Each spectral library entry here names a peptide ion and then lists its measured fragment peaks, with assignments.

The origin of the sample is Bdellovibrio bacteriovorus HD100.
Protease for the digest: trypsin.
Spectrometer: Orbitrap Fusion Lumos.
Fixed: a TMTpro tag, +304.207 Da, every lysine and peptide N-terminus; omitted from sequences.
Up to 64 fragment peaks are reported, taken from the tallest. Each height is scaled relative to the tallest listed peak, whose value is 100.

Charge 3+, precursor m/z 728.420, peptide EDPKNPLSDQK
m/z 226.822 intensiteit 22
m/z 230.170 intensiteit 8
m/z 232.177 intensiteit 3
m/z 233.179 intensiteit 11
m/z 305.214 intensiteit 14 = cleaved tag
m/z 388.288 intensiteit 8
m/z 434.257 intensiteit 14 = b1+
m/z 451.319 intensiteit 18 = y1+
m/z 461.305 intensiteit 5
m/z 477.300 intensiteit 4
m/z 496.291 intensiteit 5 = y6++
m/z 525.826 intensiteit 4
m/z 539.821 intensiteit 13 = b4++
m/z 548.280 intensiteit 5
m/z 549.283 intensiteit 100 = b2+
m/z 562.350 intensiteit 9 = y2-NH3+
m/z 579.377 intensiteit 34 = y2+
m/z 582.844 intensiteit 8
m/z 596.843 intensiteit 48 = b5++
m/z 644.404 intensiteit 13 = internal-PKN
m/z 645.370 intensiteit 9 = b6++
m/z 685.401 intensiteit 6
m/z 687.915 intensiteit 12
m/z 693.405 intensiteit 4 = b7-NH3++
m/z 694.404 intensiteit 14 = y3+
m/z 701.911 intensiteit 17 = b7++
m/z 722.411 intensiteit 10 = prec-H2O+++
m/z 722.745 intensiteit 18 = prec-NH3+++
m/z 781.436 intensiteit 34 = y4+
m/z 802.940 intensiteit 20 = b9++
m/z 809.477 intensiteit 4 = y9-NH3++
m/z 817.486 intensiteit 6
m/z 817.988 intensiteit 73 = y9++
m/z 866.971 intensiteit 7 = b10++
m/z 875.501 intensiteit 7 = y10++
m/z 875.988 intensiteit 4
m/z 894.520 intensiteit 6 = y5+
m/z 917.504 intensiteit 4
m/z 940.027 intensiteit 4
m/z 968.537 intensiteit 3
m/z 976.043 intensiteit 3
m/z 977.544 intensiteit 5
m/z 991.573 intensiteit 41 = y6+
m/z 1003.052 intensiteit 12
m/z 1011.560 intensiteit 54
m/z 1014.066 intensiteit 31
m/z 1105.615 intensiteit 13 = y7+
m/z 1192.675 intensiteit 10 = b5+
m/z 1242.682 intensiteit 3
m/z 1402.812 intensiteit 4 = b7+
m/z 1443.747 intensiteit 4
m/z 1444.751 intensiteit 6
m/z 1450.753 intensiteit 3
m/z 1473.835 intensiteit 13
m/z 1474.833 intensiteit 17
m/z 1478.857 intensiteit 11
m/z 1480.859 intensiteit 10
m/z 1844.951 intensiteit 4
m/z 1860.972 intensiteit 16
m/z 1862.970 intensiteit 12
m/z 1870.985 intensiteit 8
m/z 1872.022 intensiteit 4
m/z 1873.006 intensiteit 10
m/z 1875.000 intensiteit 8
Match confidence: very high

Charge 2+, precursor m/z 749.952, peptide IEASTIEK
m/z 210.507 intensiteit 5
m/z 210.899 intensiteit 6
m/z 226.810 intensiteit 12
m/z 226.825 intensiteit 98
m/z 230.169 intensiteit 10
m/z 241.623 intensiteit 6
m/z 272.170 intensiteit 29
m/z 305.214 intensiteit 20 = cleaved tag
m/z 318.129 intensiteit 7
m/z 390.302 intensiteit 14 = a1+
m/z 418.297 intensiteit 22 = b1+
m/z 445.579 intensiteit 5
m/z 451.319 intensiteit 45 = y1+
m/z 477.130 intensiteit 6
m/z 528.064 intensiteit 5
m/z 541.342 intensiteit 6
m/z 547.340 intensiteit 23 = b2+
m/z 552.366 intensiteit 10
m/z 564.406 intensiteit 7
m/z 580.362 intensiteit 20 = y2+
m/z 618.378 intensiteit 20 = b3+
m/z 665.449 intensiteit 12
m/z 679.392 intensiteit 12
m/z 693.447 intensiteit 12 = y3+
m/z 705.409 intensiteit 14 = b4+
m/z 740.948 intensiteit 10 = prec-H2O++
m/z 745.516 intensiteit 9
m/z 788.440 intensiteit 9 = b5-H2O+
m/z 806.461 intensiteit 29 = b5+
m/z 807.474 intensiteit 8
m/z 834.449 intensiteit 12
m/z 835.551 intensiteit 10
m/z 881.525 intensiteit 17 = y5+
m/z 919.542 intensiteit 12 = b6+
m/z 947.531 intensiteit 15
m/z 952.559 intensiteit 11 = y6+
m/z 1048.584 intensiteit 27 = b7+
m/z 1063.585 intensiteit 7 = y7-H2O+
m/z 1081.605 intensiteit 20 = y7+
m/z 1156.068 intensiteit 8
m/z 1156.211 intensiteit 6
m/z 1194.681 intensiteit 11
m/z 1306.757 intensiteit 6
m/z 1320.743 intensiteit 11
m/z 1337.758 intensiteit 100
m/z 1340.769 intensiteit 11
m/z 1342.775 intensiteit 26
m/z 1343.774 intensiteit 53
m/z 1494.991 intensiteit 6
Match confidence: very high

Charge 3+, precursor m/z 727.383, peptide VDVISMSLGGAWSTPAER
m/z 159.091 intensiteit 21 = immonium W
m/z 175.119 intensiteit 15 = y1+
m/z 201.069 intensiteit 4 = internal-SM-H2O
m/z 201.123 intensiteit 5 = internal-IS
m/z 219.079 intensiteit 4 = internal-SM
m/z 226.810 intensiteit 8
m/z 226.825 intensiteit 66
m/z 228.134 intensiteit 5 = internal-LGG
m/z 288.101 intensiteit 31 = internal-SMS-H2O
m/z 298.140 intensiteit 6 = internal-PAE
m/z 305.216 intensiteit 4 = cleaved tag
m/z 306.112 intensiteit 5 = internal-SMS
m/z 309.693 intensiteit 5
m/z 323.226 intensiteit 8
m/z 366.236 intensiteit 8
m/z 400.745 intensiteit 25
m/z 401.188 intensiteit 6
m/z 404.285 intensiteit 10 = b1+
m/z 409.751 intensiteit 30
m/z 412.221 intensiteit 4
m/z 451.320 intensiteit 44
m/z 455.224 intensiteit 17 = y4-NH3+
m/z 466.268 intensiteit 9
m/z 472.250 intensiteit 39 = y4+
m/z 509.782 intensiteit 19
m/z 518.791 intensiteit 12
m/z 519.311 intensiteit 42 = b2+
m/z 529.275 intensiteit 6
m/z 552.324 intensiteit 3
m/z 566.323 intensiteit 4
m/z 573.297 intensiteit 25 = y5+
m/z 590.386 intensiteit 4 = a3+
m/z 603.844 intensiteit 5
m/z 605.397 intensiteit 4
m/z 617.379 intensiteit 6
m/z 618.379 intensiteit 100 = b3+
m/z 642.322 intensiteit 4 = y6-H2O+
m/z 660.329 intensiteit 55 = y6+
m/z 660.395 intensiteit 4
m/z 703.474 intensiteit 6
m/z 731.463 intensiteit 85 = b4+
m/z 731.540 intensiteit 5
m/z 800.483 intensiteit 61 = b5-H2O+
m/z 800.573 intensiteit 4
m/z 814.447 intensiteit 6
m/z 818.493 intensiteit 48 = b5+
m/z 846.408 intensiteit 57 = y7+
m/z 917.450 intensiteit 15 = y8+
m/z 930.461 intensiteit 4
m/z 931.529 intensiteit 12 = b6-H2O+
m/z 949.543 intensiteit 12 = b6+
m/z 974.465 intensiteit 42 = y9+
m/z 987.462 intensiteit 5
m/z 1013.472 intensiteit 4 = y10-H2O+
m/z 1018.554 intensiteit 40 = b7-H2O+
m/z 1031.487 intensiteit 97 = y10+
m/z 1031.622 intensiteit 5
m/z 1036.570 intensiteit 20 = b7+
m/z 1043.556 intensiteit 5
m/z 1144.578 intensiteit 10 = y11+
m/z 1231.601 intensiteit 14 = y12+
m/z 1263.705 intensiteit 5 = b10+
m/z 1314.082 intensiteit 4
m/z 1362.646 intensiteit 4 = y13+
Match confidence: very high

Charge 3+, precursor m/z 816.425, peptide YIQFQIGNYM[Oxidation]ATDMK
m/z 120.081 intensiteit 25 = immonium F
m/z 202.024 intensiteit 5
m/z 219.080 intensiteit 5 = internal-M[Oxidation]A
m/z 226.824 intensiteit 97
m/z 230.081 intensiteit 6
m/z 230.170 intensiteit 11
m/z 233.179 intensiteit 5
m/z 276.134 intensiteit 18 = internal-QF
m/z 305.214 intensiteit 16 = cleaved tag
m/z 311.106 intensiteit 5 = internal-YM[Oxidation]
m/z 323.224 intensiteit 6
m/z 335.134 intensiteit 11 = internal-GNY
m/z 355.214 intensiteit 14
m/z 388.290 intensiteit 8
m/z 404.283 intensiteit 11
m/z 418.299 intensiteit 11
m/z 429.249 intensiteit 5
m/z 440.285 intensiteit 9 = a1+
m/z 451.320 intensiteit 64 = y1+
m/z 468.277 intensiteit 47 = b1+
m/z 495.274 intensiteit 6
m/z 548.372 intensiteit 11
m/z 549.318 intensiteit 9
m/z 551.349 intensiteit 6
m/z 553.367 intensiteit 7 = a2+
m/z 564.403 intensiteit 7
m/z 579.382 intensiteit 6
m/z 581.361 intensiteit 53 = b2+
m/z 582.361 intensiteit 60 = y2+
m/z 595.375 intensiteit 9
m/z 626.869 intensiteit 6
m/z 637.838 intensiteit 7
m/z 655.881 intensiteit 5
m/z 697.389 intensiteit 41 = y3+
m/z 707.988 intensiteit 6
m/z 709.420 intensiteit 100 = b3+
m/z 716.381 intensiteit 10
m/z 716.885 intensiteit 16
m/z 745.428 intensiteit 5
m/z 767.427 intensiteit 10
m/z 794.442 intensiteit 7
m/z 798.431 intensiteit 39 = y4+
m/z 807.961 intensiteit 8
m/z 828.497 intensiteit 8 = a4+
m/z 856.490 intensiteit 41 = b4+
m/z 869.470 intensiteit 45 = y5+
m/z 873.516 intensiteit 10
m/z 907.518 intensiteit 5
m/z 952.510 intensiteit 10 = y6-CH4SO+
m/z 956.551 intensiteit 9 = a5+
m/z 984.546 intensiteit 59 = b5+
m/z 1097.638 intensiteit 10 = b6+
m/z 1122.615 intensiteit 5
m/z 1154.651 intensiteit 6 = b7+
m/z 1229.641 intensiteit 10
m/z 1268.691 intensiteit 8 = b8+
m/z 1286.641 intensiteit 6 = y9-CH4SO+
m/z 1471.804 intensiteit 21
m/z 1472.788 intensiteit 6
m/z 1474.797 intensiteit 5
m/z 1476.815 intensiteit 9
m/z 1477.813 intensiteit 17
m/z 1609.337 intensiteit 6
m/z 1841.507 intensiteit 5
Match confidence: very high